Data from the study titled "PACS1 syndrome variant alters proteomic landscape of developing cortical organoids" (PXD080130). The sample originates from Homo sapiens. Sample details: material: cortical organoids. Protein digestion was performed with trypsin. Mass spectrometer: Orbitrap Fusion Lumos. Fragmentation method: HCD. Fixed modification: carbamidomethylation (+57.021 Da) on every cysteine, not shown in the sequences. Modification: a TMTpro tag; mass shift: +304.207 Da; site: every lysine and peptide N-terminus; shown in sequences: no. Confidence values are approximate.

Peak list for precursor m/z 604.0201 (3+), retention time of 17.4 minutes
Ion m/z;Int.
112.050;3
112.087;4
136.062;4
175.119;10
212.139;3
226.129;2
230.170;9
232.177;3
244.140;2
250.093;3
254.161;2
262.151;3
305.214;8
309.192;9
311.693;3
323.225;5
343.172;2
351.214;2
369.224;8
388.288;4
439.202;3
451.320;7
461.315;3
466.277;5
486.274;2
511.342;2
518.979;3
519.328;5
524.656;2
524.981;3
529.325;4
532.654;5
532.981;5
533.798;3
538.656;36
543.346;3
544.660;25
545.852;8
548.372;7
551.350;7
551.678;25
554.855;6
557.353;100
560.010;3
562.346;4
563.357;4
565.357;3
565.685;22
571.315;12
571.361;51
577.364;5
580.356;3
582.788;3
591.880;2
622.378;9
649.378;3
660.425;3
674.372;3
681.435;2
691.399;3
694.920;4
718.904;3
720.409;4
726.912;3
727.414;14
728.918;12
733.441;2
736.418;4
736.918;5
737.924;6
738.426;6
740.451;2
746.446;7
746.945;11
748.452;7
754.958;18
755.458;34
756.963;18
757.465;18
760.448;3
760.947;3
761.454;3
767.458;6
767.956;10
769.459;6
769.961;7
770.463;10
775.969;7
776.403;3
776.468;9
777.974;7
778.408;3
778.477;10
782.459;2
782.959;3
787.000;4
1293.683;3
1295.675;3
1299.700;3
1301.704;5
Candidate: QKRS[Phospho]PRPPR 0.90
Molecular formula: C63[13C]14H135N22[15N]4O21P
Precursor error: +0.0 ppm
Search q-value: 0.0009
Protein: Golgi-specific brefeldin A-resistance guanine nucleotide exchange factor 1 (GBF1, Q92538)
Protein positions: 230-238
Labelled peaks:
m/z 112.09: imm(R-NH3)
m/z 175.12: y1
m/z 254.16: y2-H2O
m/z 305.21: intact tag
m/z 311.69: y5++
m/z 351.21: y3-H2O
m/z 369.22: y3
m/z 511.34: b3++
m/z 545.85: b4-H3PO4++
m/z 571.36: parent-H3PO4+++
m/z 622.38: y5
m/z 691.40: y6-H3PO4